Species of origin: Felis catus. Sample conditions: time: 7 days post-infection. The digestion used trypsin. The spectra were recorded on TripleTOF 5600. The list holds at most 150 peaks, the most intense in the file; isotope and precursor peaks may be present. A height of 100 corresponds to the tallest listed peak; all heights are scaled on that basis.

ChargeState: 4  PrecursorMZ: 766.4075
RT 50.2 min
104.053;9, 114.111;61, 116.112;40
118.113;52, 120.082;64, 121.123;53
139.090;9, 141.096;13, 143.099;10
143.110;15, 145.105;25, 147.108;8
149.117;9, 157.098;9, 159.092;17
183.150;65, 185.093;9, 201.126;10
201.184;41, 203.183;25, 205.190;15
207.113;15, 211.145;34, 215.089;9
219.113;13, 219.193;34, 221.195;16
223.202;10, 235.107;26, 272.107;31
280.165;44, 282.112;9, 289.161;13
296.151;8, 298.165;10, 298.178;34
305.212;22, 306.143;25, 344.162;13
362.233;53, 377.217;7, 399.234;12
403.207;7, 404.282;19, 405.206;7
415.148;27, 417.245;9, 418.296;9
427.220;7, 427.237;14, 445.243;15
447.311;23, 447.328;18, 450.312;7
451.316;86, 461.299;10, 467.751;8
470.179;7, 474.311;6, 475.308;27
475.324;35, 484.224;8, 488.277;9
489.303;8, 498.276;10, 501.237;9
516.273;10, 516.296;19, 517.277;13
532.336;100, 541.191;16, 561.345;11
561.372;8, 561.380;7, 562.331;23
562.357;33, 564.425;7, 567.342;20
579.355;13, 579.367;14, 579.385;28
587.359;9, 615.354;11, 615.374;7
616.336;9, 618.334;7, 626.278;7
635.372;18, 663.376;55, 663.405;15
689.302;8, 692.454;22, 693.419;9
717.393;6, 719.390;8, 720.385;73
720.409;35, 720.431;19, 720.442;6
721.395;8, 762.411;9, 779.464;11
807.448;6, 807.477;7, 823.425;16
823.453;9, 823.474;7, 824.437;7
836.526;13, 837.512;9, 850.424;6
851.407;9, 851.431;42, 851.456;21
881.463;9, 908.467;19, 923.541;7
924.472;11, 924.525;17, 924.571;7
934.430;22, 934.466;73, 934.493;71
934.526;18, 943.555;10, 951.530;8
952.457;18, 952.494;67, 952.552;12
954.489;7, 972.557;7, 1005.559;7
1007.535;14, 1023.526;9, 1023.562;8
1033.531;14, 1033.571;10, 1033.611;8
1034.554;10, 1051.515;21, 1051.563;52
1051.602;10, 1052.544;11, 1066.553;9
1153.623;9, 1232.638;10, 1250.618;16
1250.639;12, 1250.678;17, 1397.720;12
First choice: (+304.21)-GIGMGMTVPISFAVFPSDDGSLQK(+304.21) (0.99)
Modifications: an iTRAQ 8-plex tag on the N-terminus and an iTRAQ 8-plex tag on K24
Monoisotopic mass: 3061.6078 Da
Precursor mass error: -2.2 ppm
Bonds covered: 17 of 23
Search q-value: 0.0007
Source protein: Heme-binding protein 1 (HEBP1, A0ABI7ZAW6)
Protein positions: 149-172
Precursor neutral mass: 3061.601 Da
Order not fixed by the main ion series: P9-V14, G20-S21
Peak assignments: y1 451.316, y2 579.385, y3 692.454, y5 836.526, y6 951.530, y7 1066.553, y8 1153.623, y9 1250.639, y10 1397.720, b1 362.233, b2 475.324, b3 532.336, b4 663.376, b5 720.409, b6 851.431, b7 952.494, b8 1051.563, y2-NH3 562.357, y6-NH3 934.526, y9-H2O 1232.638, b7-H2O 934.466, b8-H2O 1033.531, a2 447.328, a8 1023.562, internal TVP-H2O 280.165, internal TVP 298.178, internal SFA 306.143, internal PSDD 415.148, internal PISF 445.243, immonium M 104.053, whole tag 305.212, tag reporter 114.111, tag reporter 116.112, tag reporter 118.113, tag reporter 121.123